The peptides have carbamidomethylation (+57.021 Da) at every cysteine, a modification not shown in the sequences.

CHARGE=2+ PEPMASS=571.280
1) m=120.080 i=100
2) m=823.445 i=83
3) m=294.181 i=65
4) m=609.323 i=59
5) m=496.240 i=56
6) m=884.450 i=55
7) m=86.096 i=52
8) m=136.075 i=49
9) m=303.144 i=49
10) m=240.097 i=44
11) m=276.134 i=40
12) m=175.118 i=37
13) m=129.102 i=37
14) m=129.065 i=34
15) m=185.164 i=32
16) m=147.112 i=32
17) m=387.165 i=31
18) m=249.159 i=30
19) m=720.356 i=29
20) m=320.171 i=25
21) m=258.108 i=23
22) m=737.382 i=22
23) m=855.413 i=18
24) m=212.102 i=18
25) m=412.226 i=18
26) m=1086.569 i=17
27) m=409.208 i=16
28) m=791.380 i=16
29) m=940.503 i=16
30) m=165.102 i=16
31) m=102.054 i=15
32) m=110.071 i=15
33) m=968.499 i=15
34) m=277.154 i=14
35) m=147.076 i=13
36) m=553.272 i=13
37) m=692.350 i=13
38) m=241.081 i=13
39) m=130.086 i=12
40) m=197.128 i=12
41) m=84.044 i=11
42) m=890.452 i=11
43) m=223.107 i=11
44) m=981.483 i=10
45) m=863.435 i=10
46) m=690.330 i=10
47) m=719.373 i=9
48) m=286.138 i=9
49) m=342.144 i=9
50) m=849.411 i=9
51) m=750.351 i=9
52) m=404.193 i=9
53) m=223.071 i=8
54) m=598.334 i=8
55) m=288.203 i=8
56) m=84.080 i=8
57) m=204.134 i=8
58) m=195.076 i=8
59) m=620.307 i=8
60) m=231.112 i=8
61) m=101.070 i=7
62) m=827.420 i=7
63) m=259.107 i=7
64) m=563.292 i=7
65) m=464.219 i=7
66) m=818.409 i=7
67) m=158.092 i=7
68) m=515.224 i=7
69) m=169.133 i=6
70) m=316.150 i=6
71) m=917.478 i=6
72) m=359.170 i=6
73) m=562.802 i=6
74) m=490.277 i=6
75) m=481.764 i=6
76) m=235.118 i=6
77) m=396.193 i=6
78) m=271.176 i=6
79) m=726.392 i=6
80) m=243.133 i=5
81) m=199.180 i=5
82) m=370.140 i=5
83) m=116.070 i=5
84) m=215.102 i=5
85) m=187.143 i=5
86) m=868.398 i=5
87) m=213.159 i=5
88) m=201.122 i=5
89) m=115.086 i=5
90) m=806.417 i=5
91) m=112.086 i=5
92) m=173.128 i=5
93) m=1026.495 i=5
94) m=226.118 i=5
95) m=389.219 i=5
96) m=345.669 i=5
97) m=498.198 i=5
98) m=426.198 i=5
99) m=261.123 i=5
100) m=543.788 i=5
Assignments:
  147.112 y1
  294.181 y2
  409.208 y3
  496.240 y4
  609.323 y5
  737.382 y6
  884.450 y7
  258.108 b2
  129.102 y1-H2O
  130.086 y1-NH3
  277.154 y2-NH3
  719.373 y6-H2O
  720.356 y6-NH3
  240.097 b2-H2O
  241.081 b2-NH3
  387.165 b3-H2O
  515.224 b4-H2O
  102.054 a1
  316.150 internal-LSD
  389.219 internal-FQL
  404.193 internal-QFQ
  84.044 E-H2O immonium
  84.080 K-NH3 immonium
  86.096 L/I immonium
  101.070 Q immonium
  120.080 F immonium
Proposed peptides:
1. EQFQLSDFK (99%)
Molecular formula: C52H76N12O17
Calculated monoisotopic mass: 1140.5451 Da
Share of listed intensity explained: 44%
Bonds covered: 7 of 8
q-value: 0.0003
Protein match: Small ribosomal subunit protein uS10 (rpsJ, A0A0H5B636)
Observed mass: 1140.545 Da
Residues the ladder does not order: E1-Q2
Likely co-fragmented peptide: YRPQFYLR [z=2] - y1 175.118, y2 288.203, b2 320.171, y4 598.334, b5 692.350, y5 726.392, y6 823.445, b6 855.413, b7 968.499

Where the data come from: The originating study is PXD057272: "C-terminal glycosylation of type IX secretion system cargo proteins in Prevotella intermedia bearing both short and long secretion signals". The sample originates from Prevotella intermedia ATCC 25611 = DSM 20706. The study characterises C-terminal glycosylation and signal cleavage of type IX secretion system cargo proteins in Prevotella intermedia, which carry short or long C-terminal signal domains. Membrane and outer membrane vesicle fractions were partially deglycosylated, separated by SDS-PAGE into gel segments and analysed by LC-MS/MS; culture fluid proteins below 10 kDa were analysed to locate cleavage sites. Recorded for this sample: strain: ATCC 25611; medium: brain-heart infusion and tryptic soy broth with hemin, vitamin K and cysteine; time: 24 h growth. Protein digestion was performed with trypsin. Measurements were performed with Orbitrap Fusion Lumos as the instrument.